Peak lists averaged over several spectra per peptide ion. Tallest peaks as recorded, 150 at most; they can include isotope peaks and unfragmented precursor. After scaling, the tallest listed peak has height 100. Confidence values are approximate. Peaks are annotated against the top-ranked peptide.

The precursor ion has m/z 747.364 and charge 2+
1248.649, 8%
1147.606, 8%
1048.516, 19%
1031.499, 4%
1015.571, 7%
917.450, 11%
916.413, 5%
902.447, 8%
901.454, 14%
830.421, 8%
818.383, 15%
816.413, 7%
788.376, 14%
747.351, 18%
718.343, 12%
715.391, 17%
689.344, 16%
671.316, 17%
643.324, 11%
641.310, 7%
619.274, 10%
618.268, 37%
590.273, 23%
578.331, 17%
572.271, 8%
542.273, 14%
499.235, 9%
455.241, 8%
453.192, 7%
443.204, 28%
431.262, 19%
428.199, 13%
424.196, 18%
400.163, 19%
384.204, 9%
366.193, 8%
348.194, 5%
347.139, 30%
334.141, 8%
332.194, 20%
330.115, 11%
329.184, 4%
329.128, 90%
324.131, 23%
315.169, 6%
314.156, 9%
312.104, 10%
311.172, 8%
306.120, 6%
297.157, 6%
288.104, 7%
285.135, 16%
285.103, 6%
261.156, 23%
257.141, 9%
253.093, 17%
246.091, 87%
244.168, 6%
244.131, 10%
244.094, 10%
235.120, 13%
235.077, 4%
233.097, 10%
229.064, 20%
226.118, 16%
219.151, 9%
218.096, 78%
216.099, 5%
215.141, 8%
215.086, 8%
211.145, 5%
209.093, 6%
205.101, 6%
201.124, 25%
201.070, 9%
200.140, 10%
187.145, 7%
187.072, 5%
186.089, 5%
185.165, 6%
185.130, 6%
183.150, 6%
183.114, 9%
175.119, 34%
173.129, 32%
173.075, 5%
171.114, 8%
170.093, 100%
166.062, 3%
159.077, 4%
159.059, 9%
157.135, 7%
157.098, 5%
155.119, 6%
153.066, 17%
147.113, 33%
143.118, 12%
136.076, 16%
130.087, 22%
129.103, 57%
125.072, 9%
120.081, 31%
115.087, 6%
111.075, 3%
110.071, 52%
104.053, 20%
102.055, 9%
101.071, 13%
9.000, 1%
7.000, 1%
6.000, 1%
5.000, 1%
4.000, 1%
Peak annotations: 329.128 [b3-H2O]; 246.091 [b2]; 218.096 [a2]; 129.103 [y1-H2O]; 110.071 [Imm-H]; 147.113 [y1]; 173.129 [internal TV-CO]; 120.081 [Imm-F]; 347.139 [b3]; 201.124 [internal TV]; 261.156 [y2]; 324.131 [internal ADH]; 130.087 [y1-NH3]; 229.064 [b2-NH3]; 332.194 [y3]; 104.053 [Imm-M]; 1048.516 [y9]; 431.262 [y4]; 400.163 [internal DHF]; 715.391 [y6]; 578.331 [y5]; 253.093 [internal DH]; 285.135 [internal HF]; 901.454 [y8]; 428.199 [b4-H2O]; 143.118 [internal VA-CO]; 330.115 [b3-NH3]; 233.097 [internal MT]; 244.131 [y2-NH3]; 183.114 [internal TV-H2O]; 257.141 [internal HF-CO]; 384.204 [internal HFV]; 499.235 [internal DHFV]; 830.421 [y7]; 902.447 [y8 M+1]; 1248.649 [y11]; 171.114 [internal VA]; 455.241 [internal HFVA]; 334.141 [internal FAD]; 215.086 [internal MT-H2O]; 315.169 [y3-NH3]; 205.101 [internal MT-CO]; 348.194 [internal TVF]; 186.089 [internal AN]; 187.072 [internal AD]; 1031.499 [y9-NH3]; 159.077 [internal AD-CO]; 111.075 [Imm-H M+1]
Leading candidate: NMTVFADHFVANK, probability 0.99
Modified residues: none; Species: Escherichia coli

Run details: This one is from Escherichia coli. Method used for fragmentation: HCD.